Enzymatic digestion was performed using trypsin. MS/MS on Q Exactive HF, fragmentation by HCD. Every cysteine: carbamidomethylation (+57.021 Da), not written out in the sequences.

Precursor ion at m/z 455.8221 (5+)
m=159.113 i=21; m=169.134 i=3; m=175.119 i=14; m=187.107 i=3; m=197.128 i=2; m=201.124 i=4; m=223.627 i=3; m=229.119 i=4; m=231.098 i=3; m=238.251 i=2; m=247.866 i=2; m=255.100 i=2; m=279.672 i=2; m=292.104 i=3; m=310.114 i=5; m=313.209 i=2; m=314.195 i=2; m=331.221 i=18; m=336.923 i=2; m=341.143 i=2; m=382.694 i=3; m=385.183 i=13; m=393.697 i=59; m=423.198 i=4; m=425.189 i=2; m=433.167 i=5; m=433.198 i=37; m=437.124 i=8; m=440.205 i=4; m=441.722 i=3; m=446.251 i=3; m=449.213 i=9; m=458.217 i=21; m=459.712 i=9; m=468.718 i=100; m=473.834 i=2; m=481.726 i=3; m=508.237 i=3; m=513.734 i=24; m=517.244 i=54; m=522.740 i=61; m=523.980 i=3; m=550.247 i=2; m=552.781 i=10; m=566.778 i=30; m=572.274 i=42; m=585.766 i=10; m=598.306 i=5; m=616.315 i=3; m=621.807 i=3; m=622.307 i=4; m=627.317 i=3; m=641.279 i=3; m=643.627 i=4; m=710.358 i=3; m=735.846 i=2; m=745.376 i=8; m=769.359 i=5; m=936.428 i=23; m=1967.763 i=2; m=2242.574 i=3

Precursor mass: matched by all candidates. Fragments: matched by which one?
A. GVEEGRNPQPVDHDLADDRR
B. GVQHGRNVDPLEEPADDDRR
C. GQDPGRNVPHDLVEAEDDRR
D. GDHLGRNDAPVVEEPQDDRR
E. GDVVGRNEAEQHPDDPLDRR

D; GDHLGRNDAPVVEEPQDDRR. Looking at matched b and y ions, we get 5 for A, 5 for B, 5 for C, 17 for D and 4 for E.

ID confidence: almost certain, 99%
Fragment annotation: 169.134 (internal PV-CO), 175.119 (y1), 197.128 (internal PV), 201.124 (internal VE-CO), 223.627 (y3++), 229.119 (internal VE), 292.104 (b3-H2O), 310.114 (b3), 313.209 (y2-H2O), 314.195 (y2-NH3), 331.221 (y2), 341.143 (internal PQD), 385.183 (y6-NH3++), 393.697 (y6++), 423.198 (b4), 433.198 (b8++), 446.251 (y3), 449.213 (y7-H2O++), 458.217 (y7++), 459.712 (b9-H2O++), 468.718 (b9++), 508.237 (b10-H2O++), 513.734 (y8-H2O++), 517.244 (b10++), 522.740 (y8++), 566.778 (b11++), 572.274 (y9++), 616.315 (b12++), 621.807 (y10++), 622.307 (y10++ M+1), 769.359 (y6-NH3), 936.428 (b9)